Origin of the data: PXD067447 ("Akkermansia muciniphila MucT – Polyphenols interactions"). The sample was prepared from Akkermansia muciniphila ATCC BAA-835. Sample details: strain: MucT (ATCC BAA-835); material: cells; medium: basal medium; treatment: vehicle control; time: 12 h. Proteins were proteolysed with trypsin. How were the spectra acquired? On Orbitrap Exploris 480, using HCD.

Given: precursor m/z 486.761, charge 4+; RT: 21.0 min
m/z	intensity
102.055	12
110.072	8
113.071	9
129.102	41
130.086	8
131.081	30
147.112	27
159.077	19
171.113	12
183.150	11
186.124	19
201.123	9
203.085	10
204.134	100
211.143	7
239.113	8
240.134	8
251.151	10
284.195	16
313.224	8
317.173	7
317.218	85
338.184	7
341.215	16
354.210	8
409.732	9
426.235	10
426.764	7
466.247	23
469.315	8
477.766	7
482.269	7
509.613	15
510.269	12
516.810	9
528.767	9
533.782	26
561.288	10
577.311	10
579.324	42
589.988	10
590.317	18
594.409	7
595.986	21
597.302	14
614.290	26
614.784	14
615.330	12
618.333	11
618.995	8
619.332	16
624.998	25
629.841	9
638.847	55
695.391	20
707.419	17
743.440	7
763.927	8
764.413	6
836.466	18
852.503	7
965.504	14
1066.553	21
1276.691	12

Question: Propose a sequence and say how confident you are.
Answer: ASGTTHLPLTEEKIQYR
Chance of being right: 0.99

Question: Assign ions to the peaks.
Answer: Imm-E at 102.055; Imm-H at 110.072; a2 at 131.081; b2 at 159.077; internal LP-CO at 183.150; internal LP at 211.143; internal TH at 239.113; internal HL at 251.151; y2 at 338.184; y5(2+) at 354.210; y6-H2O(2+) at 409.732; y10(3+) at 426.235; y3 at 466.247; y12(3+) at 509.613; y8(2+) at 533.782; y4 at 579.324; y9(2+) at 590.317; y15(3+) at 595.986; y16(3+) at 624.998; y10-H2O(2+) at 629.841; y10(2+) at 638.847; y11(2+) at 695.391; y5 at 707.419; y12(2+) at 763.927; y6 at 836.466; y7 at 965.504; y8 at 1066.553; y10 at 1276.691

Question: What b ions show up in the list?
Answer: b2.